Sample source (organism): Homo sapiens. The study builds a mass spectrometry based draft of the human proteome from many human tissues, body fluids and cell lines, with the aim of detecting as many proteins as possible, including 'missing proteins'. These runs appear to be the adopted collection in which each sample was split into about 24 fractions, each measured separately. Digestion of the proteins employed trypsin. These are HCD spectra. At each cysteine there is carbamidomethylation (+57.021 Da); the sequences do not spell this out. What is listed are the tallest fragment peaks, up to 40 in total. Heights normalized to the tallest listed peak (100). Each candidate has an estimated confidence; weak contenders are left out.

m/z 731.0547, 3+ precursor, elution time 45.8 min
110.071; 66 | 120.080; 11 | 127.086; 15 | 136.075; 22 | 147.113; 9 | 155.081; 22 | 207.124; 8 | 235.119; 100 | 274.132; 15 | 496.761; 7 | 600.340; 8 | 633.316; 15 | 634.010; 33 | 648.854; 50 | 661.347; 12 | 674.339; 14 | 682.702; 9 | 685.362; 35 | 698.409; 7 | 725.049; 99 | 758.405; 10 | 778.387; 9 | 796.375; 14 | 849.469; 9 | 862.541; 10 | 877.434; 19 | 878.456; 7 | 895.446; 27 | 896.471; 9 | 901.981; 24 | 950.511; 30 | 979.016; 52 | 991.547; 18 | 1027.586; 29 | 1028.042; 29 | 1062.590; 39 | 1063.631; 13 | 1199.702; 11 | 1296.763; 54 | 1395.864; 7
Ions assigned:
y1 +K	147.113
y8	991.547
y9 +A	1062.590
y11 2+ +PH	648.854
y15 2+	901.981
y16 2+ +P	950.511
y16 3+	634.010
y17 2+ +G	979.016
y18 3+ +P	685.362
b2 +HP	235.119
b6	633.316
b7 +Y	796.375
b8 +V	895.446
b3-H2O	274.132
b8-H2O	877.434
a2	207.124
p-H2O 3+	725.049
internal PG-CO	127.086
internal PG	155.081
imm. H	110.071
imm. F	120.080
imm. Y	136.075
Peptide matches:
#1 HPGPPFYVPHAEIERLFGK, 0.99
Modifications: none | Chemical formula: C105H151N27O25 | Mass error: +2.2 ppm | Bonds covered: 10 of 18 | Protein match: Thiopurine S-methyltransferase (TPMT, P51580) | Location: 192-210 | Species: Homo sapiens | Neutral mass: 2190.142 Da | Residues whose order the peaks leave open: P5-F6, P9-H10, E12-G18